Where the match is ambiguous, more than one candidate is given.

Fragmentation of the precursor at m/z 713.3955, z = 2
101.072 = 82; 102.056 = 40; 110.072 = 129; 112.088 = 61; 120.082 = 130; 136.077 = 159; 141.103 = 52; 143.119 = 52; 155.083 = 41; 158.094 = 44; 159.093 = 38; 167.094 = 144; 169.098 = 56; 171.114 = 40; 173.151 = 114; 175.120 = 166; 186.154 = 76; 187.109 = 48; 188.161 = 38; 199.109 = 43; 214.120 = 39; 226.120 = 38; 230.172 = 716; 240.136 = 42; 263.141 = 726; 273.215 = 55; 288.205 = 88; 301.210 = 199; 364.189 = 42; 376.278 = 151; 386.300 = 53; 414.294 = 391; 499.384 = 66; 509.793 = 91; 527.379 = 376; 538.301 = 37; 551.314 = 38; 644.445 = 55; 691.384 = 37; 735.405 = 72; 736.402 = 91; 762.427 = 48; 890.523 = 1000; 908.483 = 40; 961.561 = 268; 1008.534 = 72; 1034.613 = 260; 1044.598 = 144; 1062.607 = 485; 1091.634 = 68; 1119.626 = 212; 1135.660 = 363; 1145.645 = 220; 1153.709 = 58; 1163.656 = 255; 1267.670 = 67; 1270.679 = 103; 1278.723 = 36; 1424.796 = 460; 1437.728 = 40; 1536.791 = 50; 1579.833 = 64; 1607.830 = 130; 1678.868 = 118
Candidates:
1. (+229.16)-GK(+229.16)MDATTPF | 0.99
Calculated mass: 1424.7739 Da | Precursor error: +1.8 ppm | Explained intensity: 48% | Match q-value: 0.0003 | Taxon: Cupriavidus necator | Observed mass: 1424.776 Da | Cleavage: one end was not made by the enzyme | Residues whose order the peaks leave open: G1-D4, P8-F9
Fragment ions: 120.082 (immonium F), 230.172 (tag ion), 263.141 (y2), 364.189 (y3), 890.523 (b4), 961.561 (b5), 1034.613 (a6), 1044.598 (b6-H2O), 1062.607 (b6), 1135.660 (a7), 1145.645 (b7-H2O), 1163.656 (b7)

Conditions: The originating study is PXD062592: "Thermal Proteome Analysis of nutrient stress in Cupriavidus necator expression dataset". This one is from Cupriavidus necator H16. Recorded for this sample: strain: H16; material: cells. Enzymatic digestion was performed using trypsin. Tandem mass spectra were obtained on Q Exactive. The software merged each recognised isotope cluster into one peak at charge 1.